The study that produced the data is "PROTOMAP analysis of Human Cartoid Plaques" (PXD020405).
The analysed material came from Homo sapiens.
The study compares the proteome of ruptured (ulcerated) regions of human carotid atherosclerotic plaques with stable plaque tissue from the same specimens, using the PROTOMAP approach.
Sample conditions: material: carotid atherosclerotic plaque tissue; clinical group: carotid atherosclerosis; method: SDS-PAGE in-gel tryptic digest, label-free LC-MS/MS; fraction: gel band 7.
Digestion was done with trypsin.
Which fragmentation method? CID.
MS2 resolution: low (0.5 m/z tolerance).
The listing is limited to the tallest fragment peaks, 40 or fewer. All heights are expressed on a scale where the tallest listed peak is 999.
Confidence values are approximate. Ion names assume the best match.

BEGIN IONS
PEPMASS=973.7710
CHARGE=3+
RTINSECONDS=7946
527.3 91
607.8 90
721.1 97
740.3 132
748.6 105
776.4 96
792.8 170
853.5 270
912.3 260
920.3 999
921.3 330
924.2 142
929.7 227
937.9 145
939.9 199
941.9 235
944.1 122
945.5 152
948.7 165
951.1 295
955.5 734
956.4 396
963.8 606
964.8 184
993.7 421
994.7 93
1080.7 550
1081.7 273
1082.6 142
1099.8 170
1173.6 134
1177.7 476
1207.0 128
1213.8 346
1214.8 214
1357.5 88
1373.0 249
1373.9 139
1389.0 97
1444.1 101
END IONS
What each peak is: 792.8 y6, 1099.8 y8, 1213.8 y9, 721.1 y11^2+, 920.3 y15^2+, 963.8 y16^2+, 993.7 b8, 1080.7 b9, 740.3 b13^2+, 853.5 b15^2+, 1373.0 b23^2+, 1177.7 b10 or b20^2+, 994.7 b8 isotope, 1081.7 b9 isotope, 1214.8 y9 isotope
Hits: {"DPALC(+57.02)C(+57.02)YLSPGDEQVNC(+57.02)FNINYLR picked at isotope +1": "45%", "DPALC(+57.02)C(+57.02)YLSPGDEQVN(+0.98)C(+57.02)FNINYLR": "15%"}